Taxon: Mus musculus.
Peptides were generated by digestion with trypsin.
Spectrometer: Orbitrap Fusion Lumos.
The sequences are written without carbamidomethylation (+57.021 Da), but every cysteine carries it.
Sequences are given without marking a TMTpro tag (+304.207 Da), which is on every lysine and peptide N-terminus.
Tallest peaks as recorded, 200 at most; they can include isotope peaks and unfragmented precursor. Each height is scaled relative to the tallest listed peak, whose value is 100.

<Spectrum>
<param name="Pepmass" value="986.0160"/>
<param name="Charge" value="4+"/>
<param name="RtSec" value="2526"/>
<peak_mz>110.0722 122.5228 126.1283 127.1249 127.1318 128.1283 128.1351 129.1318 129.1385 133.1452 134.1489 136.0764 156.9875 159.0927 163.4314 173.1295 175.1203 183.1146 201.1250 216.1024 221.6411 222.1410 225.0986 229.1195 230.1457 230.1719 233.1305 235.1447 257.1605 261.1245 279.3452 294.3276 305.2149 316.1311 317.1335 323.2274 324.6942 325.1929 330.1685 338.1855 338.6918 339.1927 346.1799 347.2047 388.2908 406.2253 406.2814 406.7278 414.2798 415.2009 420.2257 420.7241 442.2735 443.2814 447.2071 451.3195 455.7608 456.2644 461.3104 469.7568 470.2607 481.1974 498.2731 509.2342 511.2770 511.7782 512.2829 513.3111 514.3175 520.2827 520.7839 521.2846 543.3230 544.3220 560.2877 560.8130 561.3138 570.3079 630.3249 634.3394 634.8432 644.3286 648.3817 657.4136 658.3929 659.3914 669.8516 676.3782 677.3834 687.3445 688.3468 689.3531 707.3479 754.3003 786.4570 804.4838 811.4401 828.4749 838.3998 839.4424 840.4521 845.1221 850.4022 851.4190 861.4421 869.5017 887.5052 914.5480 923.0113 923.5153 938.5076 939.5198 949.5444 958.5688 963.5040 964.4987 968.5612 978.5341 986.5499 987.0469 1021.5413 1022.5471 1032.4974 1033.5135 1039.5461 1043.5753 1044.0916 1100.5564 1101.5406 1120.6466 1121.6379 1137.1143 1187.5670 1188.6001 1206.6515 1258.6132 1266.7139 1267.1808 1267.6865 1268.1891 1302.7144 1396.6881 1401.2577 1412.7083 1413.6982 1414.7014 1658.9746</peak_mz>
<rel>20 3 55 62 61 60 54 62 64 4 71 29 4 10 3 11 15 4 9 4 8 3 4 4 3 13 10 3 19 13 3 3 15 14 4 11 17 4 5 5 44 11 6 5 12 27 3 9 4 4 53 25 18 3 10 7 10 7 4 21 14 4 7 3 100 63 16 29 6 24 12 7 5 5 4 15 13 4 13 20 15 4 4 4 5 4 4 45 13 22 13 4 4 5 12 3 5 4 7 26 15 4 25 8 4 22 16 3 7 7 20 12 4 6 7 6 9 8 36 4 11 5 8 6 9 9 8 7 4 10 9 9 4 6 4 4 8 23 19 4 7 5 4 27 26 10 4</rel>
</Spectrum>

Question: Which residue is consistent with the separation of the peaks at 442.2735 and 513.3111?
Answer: The gap amounts to 71.0376; the matching residue is alanine (A) at residue mass 71.0371.

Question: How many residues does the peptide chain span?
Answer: Residue count: 29.

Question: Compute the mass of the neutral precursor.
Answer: 3940.035 Da, calculated as (m/z − 1.00728) × 4.

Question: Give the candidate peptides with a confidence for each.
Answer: HAYYVTVEAAPYWLQKPQSHLYGPGETAR
Confidence in the match: 90%

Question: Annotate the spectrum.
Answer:
110.0722: imm. H
126.1283: tag reporter
127.1249: tag reporter
127.1318: tag reporter
128.1283: tag reporter
128.1351: tag reporter
129.1318: tag reporter
129.1385: tag reporter
133.1452: tag reporter
134.1489: tag reporter
136.0764: imm. Y
159.0927: imm. W
173.1295: int VT-CO
175.1203: y1
183.1146: int VT-H2O
201.1250: int VT
221.6411: b1(2+)
222.1410: b1(2+)+i
225.0986: int SH
229.1195: int VE
233.1305: int PY-CO
257.1605: b2(2+)
261.1245: int PY
305.2149: cleaved tag
330.1685: int TVE
338.1855: int SHL
338.6918: b3(2+)
339.1927: b3(2+)+i
347.2047: y3
414.2798: a1
420.2257: b4(2+)
420.7241: b4(2+)+i
442.2735: b1
447.2071: int PYW
469.7568: b5(2+)
470.2607: b5(2+)+i
511.2770: b6-H2O(2+)
511.7782: b6-H2O(2+)+i
512.2829: b6-H2O(2+)+2i
513.3111: b2
514.3175: b2+i
520.2827: b6(2+)
520.7839: b6(2+)+i
521.2846: b6(2+)+2i
560.2877: int PYWL
560.8130: b7-H2O(2+)
561.3138: b7-H2O(2+)+i
630.3249: y6
634.3394: b8(2+)
634.8432: b8(2+)+i
648.3817: a3
669.8516: b9(2+)
676.3782: b3
677.3834: b3+i
687.3445: y7
688.3468: int PYWLQ
689.3531: int PYWLQ+i
811.4401: a4
839.4424: b4
840.4521: b4+i
850.4022: y8
923.0113: y14(2+)
923.5153: y14(2+)+i
938.5076: b5
963.5040: y9
978.5341: y15-NH3(2+)
1021.5413: b6-H2O
1022.5471: b6-H2O+i
1039.5461: b6
1043.5753: y16(2+)
1100.5564: y10
1120.6466: int PYWLQK
1187.5670: y11
1412.7083: y13

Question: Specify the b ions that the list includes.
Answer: b1, b2, b3, b4, b5, b6, b8 and b9.

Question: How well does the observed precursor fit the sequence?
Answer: The theoretical value, m/z 986.0212, yields a relative error of -5.3 ppm.

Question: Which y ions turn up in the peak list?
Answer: y1, y3, y6, y7, y8, y9, y10, y11, y13, y14 and y16.

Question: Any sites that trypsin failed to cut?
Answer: Zero.